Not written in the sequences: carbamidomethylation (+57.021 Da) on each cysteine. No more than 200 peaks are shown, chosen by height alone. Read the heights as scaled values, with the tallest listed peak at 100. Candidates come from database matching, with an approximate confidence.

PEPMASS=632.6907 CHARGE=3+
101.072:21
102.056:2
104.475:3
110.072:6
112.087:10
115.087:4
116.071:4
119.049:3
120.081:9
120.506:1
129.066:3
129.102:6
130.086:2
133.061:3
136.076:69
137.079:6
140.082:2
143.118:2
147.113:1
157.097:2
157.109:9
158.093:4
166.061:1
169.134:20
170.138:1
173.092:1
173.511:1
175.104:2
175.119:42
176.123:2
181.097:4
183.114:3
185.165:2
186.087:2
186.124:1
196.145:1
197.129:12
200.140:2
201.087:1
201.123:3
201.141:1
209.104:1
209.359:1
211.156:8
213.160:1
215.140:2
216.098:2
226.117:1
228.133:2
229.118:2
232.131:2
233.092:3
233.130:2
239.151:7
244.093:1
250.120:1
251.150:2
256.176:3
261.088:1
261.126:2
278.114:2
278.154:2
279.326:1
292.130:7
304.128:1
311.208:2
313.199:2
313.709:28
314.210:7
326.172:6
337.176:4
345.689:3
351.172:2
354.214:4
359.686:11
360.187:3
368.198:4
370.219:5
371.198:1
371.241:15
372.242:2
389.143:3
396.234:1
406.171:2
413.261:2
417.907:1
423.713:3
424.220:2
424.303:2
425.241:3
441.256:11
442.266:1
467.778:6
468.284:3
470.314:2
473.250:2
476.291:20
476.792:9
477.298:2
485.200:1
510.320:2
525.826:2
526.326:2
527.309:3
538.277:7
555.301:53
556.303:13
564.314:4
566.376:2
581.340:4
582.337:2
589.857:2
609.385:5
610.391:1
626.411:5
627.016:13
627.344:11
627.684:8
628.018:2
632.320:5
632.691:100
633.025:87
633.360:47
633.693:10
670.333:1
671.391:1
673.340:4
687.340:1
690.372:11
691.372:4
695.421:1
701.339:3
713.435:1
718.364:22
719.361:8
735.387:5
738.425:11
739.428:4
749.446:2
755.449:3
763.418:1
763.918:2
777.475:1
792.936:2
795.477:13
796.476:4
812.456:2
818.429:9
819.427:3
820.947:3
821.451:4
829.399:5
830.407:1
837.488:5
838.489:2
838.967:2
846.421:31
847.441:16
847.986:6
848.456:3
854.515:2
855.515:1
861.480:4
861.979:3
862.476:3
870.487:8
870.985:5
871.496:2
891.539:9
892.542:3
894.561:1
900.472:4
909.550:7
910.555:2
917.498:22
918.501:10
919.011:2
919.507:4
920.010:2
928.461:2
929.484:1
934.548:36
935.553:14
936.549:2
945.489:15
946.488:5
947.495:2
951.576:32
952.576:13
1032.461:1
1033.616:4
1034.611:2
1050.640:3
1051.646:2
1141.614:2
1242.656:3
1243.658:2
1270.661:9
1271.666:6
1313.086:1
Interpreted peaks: y(1) +R (175.119), y(3) +PV (371.241), y(3)^2 (186.124), y(5) +VR (626.411), y(5)^2 (313.709), y(6) +E (755.449), y(7) +V (854.515), y(8) +P (951.576), y(8)^2 (476.291), y(9) +V (1050.640), y(9)^2 (525.826), y(10)^2 +Q (589.857), y(11)^2 +Y (671.391), y(13)^2 +AN (763.918), y(15)^2 +GG (820.947), y(16)^2 +V (870.487), b(2) +RV (256.176), b(3) +G (313.199), b(4) +G (370.219), b(5) +A (441.256), b(6) +N (555.301), b(6)^2 (278.154), b(7) +Y (718.364), b(7)^2 (359.686), b(8) +Q (846.421), b(8)^2 (423.713), b(9) +V (945.489), b(9)^2 (473.250), b(11) +PV (1141.614), b(12) +E (1270.661), b(14)^2 +VR (763.418), b(16)^2 +PV (861.480), y(1)-H2O (157.109), y(1)-NH3 (158.093), y(3)-NH3 (354.214), y(4)-NH3 (510.320), y(5)-NH3 (609.385), y(6)-NH3 (738.425), y(7)-NH3 (837.488), y(8)-NH3 (934.548), y(8)-NH3^2 (467.778), y(9)-NH3 (1033.616), y(10)-NH3^2 (581.340), b(2)-NH3 (239.151), b(2)-NH3^2 (120.081), b(6)-NH3 (538.277), b(7)-NH3 (701.339), b(7)-NH3^2 (351.172), b(8)-NH3 (829.399), b(9)-NH3 (928.461), a(5) (413.261), a(6) (527.309), a(7) (690.372), a(8) (818.429), a(9) (917.498), a(12) (1242.656), parent-NH3^3 (627.016), parent^3 (632.691), int(GA) (129.066), int(VG-CO) (129.102), int(VG) (157.097), int(VP-CO) (169.134), int(AN) (186.087), int(VP) (197.129), int(QV-CO) (200.140), int(VE-CO) (201.123), int(QV) (228.133), int(VE) (229.118), int(NY-CO) (250.120), int(NY) (278.114), int(YQ) (292.130), int(PVE) (326.172), int(NYQ) (406.171), int(VPVE) (425.241), Imm-Q (101.072), Imm-E (102.056), Imm-R-NH3 (112.087), Imm-Y (136.076), Imm-Y iso1 (137.079), int(VP-CO) iso1 (170.138), y(1) iso1 (176.123), y(5)^2 iso1 (314.210), b(7)^2 iso1 (360.187), y(3) iso1 (372.242), y(8)-NH3^2 iso1 (468.284), y(8)^2 iso1 (476.792), y(8)^2 iso2 (477.298), y(9)^2 iso1 (526.326), b(6) iso1 (556.303), y(5)-NH3 iso1 (610.391), parent^3 iso1 (633.025), parent^3 iso2 (633.360), parent^3 iso3 (633.693), a(7) iso1 (691.372), b(7) iso1 (719.361), y(6)-NH3 iso1 (739.428), a(8) iso1 (819.427), y(15)^2 iso1 (821.451), b(8)-NH3 iso1 (830.407), y(7)-NH3 iso1 (838.489), y(7) iso1 (855.515), b(16)^2 iso1 (861.979), b(16)^2 iso2 (862.476), y(16)^2 iso1 (870.985), a(9) iso1 (918.501), a(9) iso2 (919.507), y(8)-NH3 iso1 (935.553), y(8)-NH3 iso2 (936.549), b(9) iso1 (946.488), b(9) iso2 (947.495), y(8) iso1 (952.576), y(9)-NH3 iso1 (1034.611), y(9) iso1 (1051.646), a(12) iso1 (1243.658), b(12) iso1 (1271.666)
ID: RVGGANYQVPVEVRPVR, 99%
Modified residues: none
Calculated monoisotopic mass: 1895.0490 Da
Explained intensity: 82%
Protein: Small ribosomal subunit protein uS7 (rpsG, Q7WRC8)
Residues: 79-95
Protein's organism: Bordetella bronchiseptica

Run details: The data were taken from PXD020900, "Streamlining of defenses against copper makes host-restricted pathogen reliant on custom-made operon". The sample originates from Bordetella bronchiseptica. Conditions of this sample: material: cells; medium: Stainer-Scholte medium. Digestion of the proteins employed trypsin. Spectra from Q Exactive.